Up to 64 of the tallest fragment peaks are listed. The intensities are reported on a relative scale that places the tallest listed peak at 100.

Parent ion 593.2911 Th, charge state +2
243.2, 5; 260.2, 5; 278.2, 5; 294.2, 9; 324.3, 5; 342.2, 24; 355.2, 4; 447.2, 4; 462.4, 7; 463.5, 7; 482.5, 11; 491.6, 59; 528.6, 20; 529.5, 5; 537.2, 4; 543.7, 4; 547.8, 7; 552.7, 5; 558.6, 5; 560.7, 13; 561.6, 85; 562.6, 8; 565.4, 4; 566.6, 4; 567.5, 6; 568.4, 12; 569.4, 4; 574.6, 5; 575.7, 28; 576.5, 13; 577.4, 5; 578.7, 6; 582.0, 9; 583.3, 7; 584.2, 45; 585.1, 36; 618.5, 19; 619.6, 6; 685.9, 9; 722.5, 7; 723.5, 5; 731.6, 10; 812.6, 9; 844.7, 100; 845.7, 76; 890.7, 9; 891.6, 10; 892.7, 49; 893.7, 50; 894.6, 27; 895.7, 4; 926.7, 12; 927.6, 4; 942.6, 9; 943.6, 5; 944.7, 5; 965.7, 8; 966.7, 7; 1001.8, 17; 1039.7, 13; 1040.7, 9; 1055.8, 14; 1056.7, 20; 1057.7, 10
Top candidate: M(+15.99)GHPEPFNLK
P(correct): 99%
Mods: oxidation on M1
Formula: C53H80N14O15S
Monoisotopic mass: 1184.5648 Da
Bonds covered: 6 of 9
Neutral mass: 1184.568 Da
Stretches of unproven order: M1-G2, P4-E5, P6-F7
Interpreted peaks:
y(2): 260.2
b(3)-H2O: 324.3
b(3): 342.2
y(8)-H2O++: 482.5
y(8)++: 491.6
b(5): 568.4
b(5) iso1: 569.4
precursor-H2O++: 584.2
y(5): 618.5
y(5) iso1: 619.6
b(7): 812.6
y(7): 844.7
b(8): 926.7
b(8) iso1: 927.6
b(9): 1039.7
b(9) iso1: 1040.7

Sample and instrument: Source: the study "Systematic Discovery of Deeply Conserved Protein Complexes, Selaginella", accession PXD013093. The analysed material came from Selaginella moellendorffii. Experimental condition: run type: fraction series; material: green tissue; extract: native protein extract, size exclusion chromatography; fraction: SEC fraction 23. Digestion of the proteins employed trypsin. These spectra were measured on Orbitrap Fusion Lumos. The fragment scans are low resolution (about ±0.5 m/z).